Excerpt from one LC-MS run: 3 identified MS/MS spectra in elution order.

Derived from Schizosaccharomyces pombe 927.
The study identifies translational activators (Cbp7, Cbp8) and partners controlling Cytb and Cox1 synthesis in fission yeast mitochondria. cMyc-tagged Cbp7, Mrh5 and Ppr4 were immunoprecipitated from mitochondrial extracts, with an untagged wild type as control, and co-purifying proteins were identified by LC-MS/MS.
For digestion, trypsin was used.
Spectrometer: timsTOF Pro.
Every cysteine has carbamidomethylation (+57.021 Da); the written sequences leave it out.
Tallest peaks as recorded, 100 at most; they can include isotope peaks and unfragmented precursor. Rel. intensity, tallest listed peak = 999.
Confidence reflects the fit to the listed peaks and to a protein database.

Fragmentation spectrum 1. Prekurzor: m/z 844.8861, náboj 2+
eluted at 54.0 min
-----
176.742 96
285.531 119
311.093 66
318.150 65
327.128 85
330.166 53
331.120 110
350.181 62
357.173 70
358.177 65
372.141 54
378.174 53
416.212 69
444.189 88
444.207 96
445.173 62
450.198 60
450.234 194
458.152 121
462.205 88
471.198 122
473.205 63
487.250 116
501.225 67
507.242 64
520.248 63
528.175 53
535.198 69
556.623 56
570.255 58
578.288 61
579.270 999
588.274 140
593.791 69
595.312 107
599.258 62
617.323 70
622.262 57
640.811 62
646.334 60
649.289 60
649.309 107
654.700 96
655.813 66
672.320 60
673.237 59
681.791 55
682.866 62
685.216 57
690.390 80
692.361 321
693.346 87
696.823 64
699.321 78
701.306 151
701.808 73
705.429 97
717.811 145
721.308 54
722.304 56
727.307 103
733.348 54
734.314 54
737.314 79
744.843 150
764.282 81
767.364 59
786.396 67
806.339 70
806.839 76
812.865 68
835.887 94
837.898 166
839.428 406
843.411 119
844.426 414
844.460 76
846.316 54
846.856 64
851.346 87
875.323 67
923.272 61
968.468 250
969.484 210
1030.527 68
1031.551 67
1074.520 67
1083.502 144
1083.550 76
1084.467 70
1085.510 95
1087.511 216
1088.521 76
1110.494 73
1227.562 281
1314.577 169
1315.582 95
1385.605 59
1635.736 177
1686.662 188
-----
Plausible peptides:
1. LSSSSGSDEFLETSSR - 99%
Calculated monoisotopic mass: 1687.7537 Da | Precursor error: +2.3 ppm | Backbone bonds with an ion: 9 of 15
Interpreted peaks: 357.173 is b4-H2O, 444.207 is b5-H2O, 450.234 is y4, 501.225 is b6-H2O, 579.270 is y5, 588.274 is b7-H2O, 649.289 is y12-NH3++, 692.361 is y6, 701.306 is y13++, 701.808 is y13++ iso1, 721.308 is b8, 835.887 is precursor-H2O++, 839.428 is y7, 968.468 is y8, 1083.502 is y9, 1110.494 is b11, 1227.562 is y11, 1314.577 is y12, 1315.582 is y12 iso1

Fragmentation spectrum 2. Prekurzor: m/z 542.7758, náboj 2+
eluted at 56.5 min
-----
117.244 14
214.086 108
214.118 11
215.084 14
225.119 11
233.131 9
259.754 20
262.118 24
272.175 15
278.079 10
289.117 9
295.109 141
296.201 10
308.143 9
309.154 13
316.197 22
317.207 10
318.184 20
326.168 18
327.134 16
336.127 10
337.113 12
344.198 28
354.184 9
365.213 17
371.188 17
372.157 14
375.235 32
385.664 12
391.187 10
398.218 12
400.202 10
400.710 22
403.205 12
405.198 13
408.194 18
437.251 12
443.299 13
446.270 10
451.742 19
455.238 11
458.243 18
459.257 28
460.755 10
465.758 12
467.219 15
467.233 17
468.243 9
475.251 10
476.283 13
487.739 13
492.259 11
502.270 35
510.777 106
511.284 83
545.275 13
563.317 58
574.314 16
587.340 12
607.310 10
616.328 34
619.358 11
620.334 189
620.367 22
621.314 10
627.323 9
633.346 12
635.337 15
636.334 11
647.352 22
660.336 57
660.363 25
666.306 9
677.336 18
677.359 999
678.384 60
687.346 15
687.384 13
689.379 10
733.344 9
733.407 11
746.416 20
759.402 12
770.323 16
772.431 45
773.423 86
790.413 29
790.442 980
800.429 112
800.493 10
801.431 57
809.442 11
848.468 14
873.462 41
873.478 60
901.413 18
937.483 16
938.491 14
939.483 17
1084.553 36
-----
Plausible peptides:
1. FM(ox)LGGSTSLR - 99%
Calculated monoisotopic mass: 1083.5383 Da | Precursor error: -1.1 ppm | Backbone bonds with an ion: 7 of 9
Interpreted peaks: 295.109 is b2, 344.198 is b3-CH4SO, 375.235 is y3, 408.194 is b3, 458.243 is b5-CH4SO, 459.257 is y4-NH3, 476.283 is y4, 510.777 is precursor-CH4SO++, 545.275 is b6-CH4SO, 563.317 is y5, 620.334 is y6, 660.336 is y7-NH3, 677.359 is y7, 772.431 is y8-H2O, 773.423 is y8-NH3, 790.442 is y8, 873.478 is y9-CH4SO, 937.483 is y9, 938.491 is y9 iso1, 1084.553 is precursor

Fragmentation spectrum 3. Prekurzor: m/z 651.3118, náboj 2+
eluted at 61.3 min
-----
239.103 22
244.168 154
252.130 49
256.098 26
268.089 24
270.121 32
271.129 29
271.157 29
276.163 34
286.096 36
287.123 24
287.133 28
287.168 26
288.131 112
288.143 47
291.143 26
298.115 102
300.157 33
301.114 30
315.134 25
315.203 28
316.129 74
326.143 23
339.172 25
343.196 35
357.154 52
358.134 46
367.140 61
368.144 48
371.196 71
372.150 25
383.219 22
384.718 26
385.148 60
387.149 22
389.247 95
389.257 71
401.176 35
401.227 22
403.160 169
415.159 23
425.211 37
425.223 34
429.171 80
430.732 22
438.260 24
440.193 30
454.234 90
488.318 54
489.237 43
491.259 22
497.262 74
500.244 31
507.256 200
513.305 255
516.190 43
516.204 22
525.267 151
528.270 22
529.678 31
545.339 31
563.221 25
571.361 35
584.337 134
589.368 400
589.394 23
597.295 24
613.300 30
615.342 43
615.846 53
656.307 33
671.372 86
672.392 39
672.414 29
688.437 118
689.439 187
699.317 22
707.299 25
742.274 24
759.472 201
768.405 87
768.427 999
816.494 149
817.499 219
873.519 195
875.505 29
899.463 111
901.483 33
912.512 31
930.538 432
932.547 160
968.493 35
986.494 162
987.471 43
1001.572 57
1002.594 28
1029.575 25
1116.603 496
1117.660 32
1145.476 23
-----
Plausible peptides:
1. EWSMPSAPTAPK - 99%
Calculated monoisotopic mass: 1300.6122 Da | Precursor error: -2.4 ppm | Backbone bonds with an ion: 8 of 11
Interpreted peaks: 244.168 is y2, 288.131 is a2, 298.115 is b2-H2O, 315.203 is y3, 316.129 is b2, 384.718 is y8++, 385.148 is b3-H2O, 403.160 is b3, 513.305 is y5, 516.190 is b4-H2O, 525.267 is internal-PSAPTA, 584.337 is y6, 671.372 is y7, 768.427 is y8, 899.463 is y9, 968.493 is y10-H2O, 986.494 is y10